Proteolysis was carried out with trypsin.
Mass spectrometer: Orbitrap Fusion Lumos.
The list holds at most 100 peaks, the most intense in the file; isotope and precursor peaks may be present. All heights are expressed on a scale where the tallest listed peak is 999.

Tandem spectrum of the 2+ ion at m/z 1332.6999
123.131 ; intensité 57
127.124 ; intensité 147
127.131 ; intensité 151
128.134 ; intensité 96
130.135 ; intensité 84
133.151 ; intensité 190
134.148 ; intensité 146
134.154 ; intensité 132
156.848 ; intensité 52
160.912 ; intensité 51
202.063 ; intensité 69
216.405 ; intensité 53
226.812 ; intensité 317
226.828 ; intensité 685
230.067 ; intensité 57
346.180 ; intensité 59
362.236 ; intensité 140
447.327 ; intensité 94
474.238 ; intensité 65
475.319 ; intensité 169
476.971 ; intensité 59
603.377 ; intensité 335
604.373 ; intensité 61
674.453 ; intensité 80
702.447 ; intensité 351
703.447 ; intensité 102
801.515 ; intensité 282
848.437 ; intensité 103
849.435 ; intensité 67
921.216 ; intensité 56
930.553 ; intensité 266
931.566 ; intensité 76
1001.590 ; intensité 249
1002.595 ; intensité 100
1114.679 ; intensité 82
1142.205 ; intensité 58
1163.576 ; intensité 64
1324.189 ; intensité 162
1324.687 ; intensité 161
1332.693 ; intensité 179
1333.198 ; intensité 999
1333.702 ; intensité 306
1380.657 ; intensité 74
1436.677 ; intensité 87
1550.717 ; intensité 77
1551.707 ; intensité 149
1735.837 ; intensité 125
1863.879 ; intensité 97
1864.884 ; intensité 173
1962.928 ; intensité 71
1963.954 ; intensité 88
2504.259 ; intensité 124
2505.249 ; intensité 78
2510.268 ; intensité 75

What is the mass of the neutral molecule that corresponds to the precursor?
2663.385 Da. Working: subtract the proton mass 1.00728 from the m/z, then multiply by 2.

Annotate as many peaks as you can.
127.124 (reporter) | 127.131 (reporter) | 128.134 (reporter) | 130.135 (reporter) | 133.151 (reporter) | 134.148 (reporter) | 134.154 (reporter) | 346.180 (y3+) | 362.236 (b1+) | 447.327 (a2+) | 474.238 (y4+) | 475.319 (b2+) | 603.377 (b3+) | 674.453 (a4+) | 702.447 (b4+) | 703.447 (b4+ iso1) | 801.515 (b5+) | 848.437 (y8+) | 849.435 (y8+ iso1) | 930.553 (b6+) | 1001.590 (b7+) | 1002.595 (b7+ iso1) | 1114.679 (b8+) | 1324.189 (p-NH3++) | 1324.687 (p-NH3++ iso1) | 1332.693 (p++) | 1436.677 (y14+) | 1550.717 (y15+) | 1863.879 (y18+) | 1864.884 (y18+ iso1) | 1962.928 (y19+)

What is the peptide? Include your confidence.
[TMTpro]-GIQVVEAINGATTEEGAFVQGNR (99%)

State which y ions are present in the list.
y3, y4, y8, y14, y15, y18 and y19.

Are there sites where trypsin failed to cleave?
No.

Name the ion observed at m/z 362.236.
Assignment for m/z 362.236: b1+, i.e. the first residue (G), charge 1+.

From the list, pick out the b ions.
b1, b2, b3, b4, b5, b6, b7 and b8.